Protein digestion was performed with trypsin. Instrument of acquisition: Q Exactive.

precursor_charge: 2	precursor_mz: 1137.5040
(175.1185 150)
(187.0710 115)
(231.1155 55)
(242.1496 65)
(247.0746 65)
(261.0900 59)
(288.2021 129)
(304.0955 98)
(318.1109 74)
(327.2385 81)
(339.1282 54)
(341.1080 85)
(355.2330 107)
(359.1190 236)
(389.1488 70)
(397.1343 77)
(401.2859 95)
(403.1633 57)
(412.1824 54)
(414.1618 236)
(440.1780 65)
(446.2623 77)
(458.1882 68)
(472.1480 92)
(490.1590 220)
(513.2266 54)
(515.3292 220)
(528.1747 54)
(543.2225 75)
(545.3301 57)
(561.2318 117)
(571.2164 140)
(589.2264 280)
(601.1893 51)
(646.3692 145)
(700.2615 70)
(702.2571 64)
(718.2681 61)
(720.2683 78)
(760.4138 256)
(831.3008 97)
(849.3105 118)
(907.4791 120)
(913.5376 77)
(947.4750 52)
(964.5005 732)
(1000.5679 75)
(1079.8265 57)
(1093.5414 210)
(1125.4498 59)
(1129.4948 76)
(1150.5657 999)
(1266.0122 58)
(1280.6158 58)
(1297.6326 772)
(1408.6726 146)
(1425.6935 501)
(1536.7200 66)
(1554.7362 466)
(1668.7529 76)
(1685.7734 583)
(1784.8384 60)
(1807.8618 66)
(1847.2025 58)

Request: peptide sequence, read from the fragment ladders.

Neutral mass 2272.993 Da (precursor m/z 1137.5040, 2+).

y series, read from the C-terminus, starting from water plus a proton (19.018):
y1 175.1185: +156.1007 = R
y2 288.2021: +113.0836 = L/I
y3 401.2859: +113.0838 = L/I
y4 515.3292: +114.0433 = N
y5 646.3692: +131.0400 = M
y6 760.4138: +114.0446 = N
y7 907.4791: +147.0653 = F
y8 964.5005: +57.0214 = G
y9 1093.5414: +129.0409 = E
y10 1150.5657: +57.0243 = G
y11 1297.6326: +147.0669 = F
y12 1425.6935: +128.0609 = Q
y13 1554.7362: +129.0427 = E
y14 1685.7734: +131.0372 = M
y15 1784.8384: +99.0650 = V
From the final y ion to the whole peptide (MH+): 489.16 = a gap that this step does not resolve

b ladder as read from the N-terminus, with a proton (1.007) as the base:
b(n) 187.0710: +186.0637 = tentatively W, or A + D, or E + G, order unknown
b(n) 359.1190: +172.0480 = tentatively D + G, order unknown
b(n) 490.1590: +131.0400 = M
b(n) 589.2264: +99.0674 = V
b(n) 720.2683: +131.0419 = M
b(n) 849.3105: +129.0422 = E

Result: <gap 186.0637><gap 172.0480>MVMEQFGEGFNMNLLR, incomplete where a mass is shown. I and L are not distinguished.

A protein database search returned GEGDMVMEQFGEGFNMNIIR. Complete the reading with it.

186.0637: GE, 186.064 by calculation
172.0480: GD, 172.048 by calculation
Calculated mass 2272.992 Da; observed 2272.993 Da.

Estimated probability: 0.99
Labelled peaks: {"175.12": "y1", "187.07": "b2", "231.12": "int. MV", "247.07": "int. DM", "261.09": "int. ME", "288.20": "y2", "304.10": "int. GDM", "341.11": "b4-H2O", "359.12": "b4", "389.15": "int. MEQ", "401.29": "y3", "403.16": "int. GDMV", "472.15": "b5-H2O", "490.16": "b5", "515.33": "y4", "561.23": "a6", "571.22": "b6-H2O", "589.23": "b6", "646.37": "y5", "702.26": "b7-H2O", "720.27": "b7", "760.41": "y6", "831.30": "b8-H2O", "849.31": "b8", "907.48": "y7", "947.48": "y8-NH3", "964.50": "y8", "1093.54": "y9", "1150.57": "y10", "1280.62": "y11-NH3", "1297.63": "y11", "1408.67": "y12-NH3", "1425.69": "y12", "1536.72": "y13-H2O", "1554.74": "y13", "1668.75": "y14-NH3", "1685.77": "y14", "1784.84": "y15"}